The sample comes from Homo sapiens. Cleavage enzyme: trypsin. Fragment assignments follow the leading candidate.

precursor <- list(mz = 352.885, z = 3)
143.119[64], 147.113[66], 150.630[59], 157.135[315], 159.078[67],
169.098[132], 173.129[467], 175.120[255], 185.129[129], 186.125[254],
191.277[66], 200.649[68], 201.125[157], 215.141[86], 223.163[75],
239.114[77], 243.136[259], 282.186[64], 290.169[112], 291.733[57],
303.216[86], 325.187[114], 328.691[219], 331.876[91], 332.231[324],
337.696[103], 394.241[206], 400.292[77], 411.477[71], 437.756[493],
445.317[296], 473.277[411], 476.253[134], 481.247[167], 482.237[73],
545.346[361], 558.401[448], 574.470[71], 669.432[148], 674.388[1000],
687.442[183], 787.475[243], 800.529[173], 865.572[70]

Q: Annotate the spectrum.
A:
175.120,y1+
545.346,y4+
674.388,y5+
337.696,y5++
787.475,y6+
394.241,y6++
328.691,y5-H2O++

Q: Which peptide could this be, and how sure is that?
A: GVLLEEKLR (prob. 95%)

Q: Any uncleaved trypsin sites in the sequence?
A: 1, namely after K7.

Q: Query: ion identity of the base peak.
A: m/z 674.388 is y5+: the last 5 residues (EEKLR), charge 1+.